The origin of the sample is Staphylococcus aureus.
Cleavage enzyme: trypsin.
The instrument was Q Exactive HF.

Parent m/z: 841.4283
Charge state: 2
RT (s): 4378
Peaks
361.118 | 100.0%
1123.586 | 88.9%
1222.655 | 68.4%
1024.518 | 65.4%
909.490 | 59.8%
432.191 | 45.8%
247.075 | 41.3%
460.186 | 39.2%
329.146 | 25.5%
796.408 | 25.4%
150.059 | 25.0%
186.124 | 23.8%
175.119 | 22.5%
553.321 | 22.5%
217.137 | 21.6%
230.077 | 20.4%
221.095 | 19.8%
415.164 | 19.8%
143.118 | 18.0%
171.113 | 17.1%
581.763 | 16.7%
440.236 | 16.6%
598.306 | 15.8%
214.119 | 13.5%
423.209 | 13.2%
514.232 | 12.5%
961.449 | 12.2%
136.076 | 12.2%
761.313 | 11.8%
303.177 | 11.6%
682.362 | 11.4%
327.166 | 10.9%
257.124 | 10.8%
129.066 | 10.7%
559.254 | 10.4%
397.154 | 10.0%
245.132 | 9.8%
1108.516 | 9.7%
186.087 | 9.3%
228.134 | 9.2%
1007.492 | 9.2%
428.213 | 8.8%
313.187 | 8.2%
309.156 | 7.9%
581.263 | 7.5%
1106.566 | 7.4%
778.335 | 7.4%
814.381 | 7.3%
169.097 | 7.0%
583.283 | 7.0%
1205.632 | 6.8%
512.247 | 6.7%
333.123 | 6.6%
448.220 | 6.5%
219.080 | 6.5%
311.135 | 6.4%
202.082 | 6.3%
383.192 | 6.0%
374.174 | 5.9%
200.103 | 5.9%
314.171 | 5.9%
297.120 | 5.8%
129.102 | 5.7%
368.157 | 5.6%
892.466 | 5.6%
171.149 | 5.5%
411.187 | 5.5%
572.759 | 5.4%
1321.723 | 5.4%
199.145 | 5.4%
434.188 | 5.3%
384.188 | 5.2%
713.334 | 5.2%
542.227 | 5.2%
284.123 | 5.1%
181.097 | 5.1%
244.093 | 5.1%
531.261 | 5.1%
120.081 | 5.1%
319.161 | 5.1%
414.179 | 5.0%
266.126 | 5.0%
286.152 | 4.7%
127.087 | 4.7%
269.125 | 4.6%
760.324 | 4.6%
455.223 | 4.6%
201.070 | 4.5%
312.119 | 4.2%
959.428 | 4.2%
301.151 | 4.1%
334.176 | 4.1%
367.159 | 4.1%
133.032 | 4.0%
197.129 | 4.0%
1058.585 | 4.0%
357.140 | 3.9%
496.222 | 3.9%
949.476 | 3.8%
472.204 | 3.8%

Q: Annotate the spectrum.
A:
mz,ion
175.119,y1 +R
303.177,y2 +Q
440.236,y3 +H
553.321,y4 +L
682.362,y5 +E
796.408,y6 +N
909.490,y7 +I
1024.518,y8 +D
1123.586,y9 +V
1222.655,y10 +V
1321.723,y11 +V
247.075,b2 +MD
361.118,b3 +N
460.186,b4 +V
559.254,b5 +V
286.152,y2-NH3
423.209,y3-NH3
892.466,y7-NH3
1007.492,y8-NH3
1106.566,y9-NH3
1205.632,y10-NH3
542.227,b5-NH3
219.080,a2
333.123,a3
432.191,a4
531.261,a5
171.149,int. VV-CO
186.124,int. NV-CO
199.145,int. VV
202.082,int. DN-CO
214.119,int. NV
228.134,int. IN
230.077,int. DN
244.093,int. NE
266.126,int. HQ
313.187,int. NVV
314.171,int. VVD
329.146,int. DNV
428.213,int. DNVV
472.204,int. DINE

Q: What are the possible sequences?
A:
- MDNVVVDINELHQR | 90%

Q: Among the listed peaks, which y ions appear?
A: y1, y2, y3, y4, y5, y6, y7, y8, y9, y10 and y11.

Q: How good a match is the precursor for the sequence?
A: The mass error is +9.9 ppm, as the calculated m/z is 841.4200.